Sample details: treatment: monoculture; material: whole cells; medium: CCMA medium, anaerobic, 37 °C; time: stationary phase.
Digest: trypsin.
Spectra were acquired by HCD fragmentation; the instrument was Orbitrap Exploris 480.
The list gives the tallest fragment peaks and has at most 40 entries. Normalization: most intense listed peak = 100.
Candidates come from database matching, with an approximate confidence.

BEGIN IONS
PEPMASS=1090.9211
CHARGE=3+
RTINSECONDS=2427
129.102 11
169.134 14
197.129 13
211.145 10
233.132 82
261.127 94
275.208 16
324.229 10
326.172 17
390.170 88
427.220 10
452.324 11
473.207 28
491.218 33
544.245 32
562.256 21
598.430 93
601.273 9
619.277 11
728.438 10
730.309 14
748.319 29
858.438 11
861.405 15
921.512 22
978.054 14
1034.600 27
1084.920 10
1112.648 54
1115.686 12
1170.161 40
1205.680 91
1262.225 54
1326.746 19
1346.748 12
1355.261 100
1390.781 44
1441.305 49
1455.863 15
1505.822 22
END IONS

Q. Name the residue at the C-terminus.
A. Lysine, K.

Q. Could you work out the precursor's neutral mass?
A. 3269.741 Da, where the mass equals 3 times (m/z − 1.00728).

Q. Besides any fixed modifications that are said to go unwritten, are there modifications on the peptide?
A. Yes. Present: oxidation on M1.

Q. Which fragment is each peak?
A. 275.208 [y2 +KK] | 598.430 [y5 +PLI] | 1115.686 [y10] | 1455.863 [y13 +PKD] | 728.438 [y13 2+] | 921.512 [y17 2+] | 978.054 [y18 2+ +I] | 1034.600 [y19 2+ +L] | 1112.648 [y21 2+ +GV] | 1170.161 [y22 2+ +D] | 1205.680 [y23 2+ +A] | 1262.225 [y24 2+ +I] | 1326.746 [y25 2+ +E] | 1355.261 [y26 2+ +G] | 1390.781 [y27 2+ +A] | 1441.305 [y28 2+ +T] | 1505.822 [y29 2+ +E] | 261.127 [b2 +M[Oxidation]L] | 390.170 [b3 +E] | 491.218 [b4 +T] | 562.256 [b5 +A] | 619.277 [b6 +G] | 748.319 [b7 +E] | 861.405 [b8 +I] | 129.102 [y1-H2O] | 1346.748 [y26-NH3 2+] | 197.129 [b2-CH4SO] | 326.172 [b3-CH4SO] | 427.220 [b4-CH4SO] | 473.207 [b4-H2O] | 544.245 [b5-H2O] | 601.273 [b6-H2O] | 730.309 [b7-H2O] | 233.132 [a2] | 1084.920 [p-H2O 3+] | 211.145 [internal-PL] | 324.229 [internal-PLI] | 452.324 [internal-PLIK]

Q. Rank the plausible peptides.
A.
- M[Oxidation]LETAGEIADGVLINASNPKDFEAAVPLIKK - 99%

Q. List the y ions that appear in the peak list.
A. y2, y5, y10, y13, y17, y18, y19, y21, y22, y23, y24, y25, y26, y27, y28 and y29.